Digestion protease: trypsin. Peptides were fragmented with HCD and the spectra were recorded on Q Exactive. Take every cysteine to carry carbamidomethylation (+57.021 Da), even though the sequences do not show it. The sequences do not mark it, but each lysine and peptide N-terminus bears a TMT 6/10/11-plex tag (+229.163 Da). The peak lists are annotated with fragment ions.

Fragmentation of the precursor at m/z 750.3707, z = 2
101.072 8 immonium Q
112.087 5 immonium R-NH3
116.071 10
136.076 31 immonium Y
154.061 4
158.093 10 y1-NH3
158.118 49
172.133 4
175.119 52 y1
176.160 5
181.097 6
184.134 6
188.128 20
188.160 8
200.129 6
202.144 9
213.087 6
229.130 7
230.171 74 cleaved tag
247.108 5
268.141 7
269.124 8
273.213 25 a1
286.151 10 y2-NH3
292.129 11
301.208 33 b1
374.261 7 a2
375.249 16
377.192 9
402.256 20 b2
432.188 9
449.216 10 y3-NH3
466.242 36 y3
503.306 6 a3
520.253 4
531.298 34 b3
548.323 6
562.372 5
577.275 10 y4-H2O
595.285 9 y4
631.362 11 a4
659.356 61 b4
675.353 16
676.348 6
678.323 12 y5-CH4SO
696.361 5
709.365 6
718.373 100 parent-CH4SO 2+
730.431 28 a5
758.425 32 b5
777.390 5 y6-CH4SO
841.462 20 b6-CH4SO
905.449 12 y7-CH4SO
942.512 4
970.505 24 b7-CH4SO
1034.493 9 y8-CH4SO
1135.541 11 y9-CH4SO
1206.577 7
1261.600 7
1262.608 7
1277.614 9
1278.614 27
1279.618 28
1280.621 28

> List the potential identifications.
ATEQVM[Oxidation]EYQR (0.99)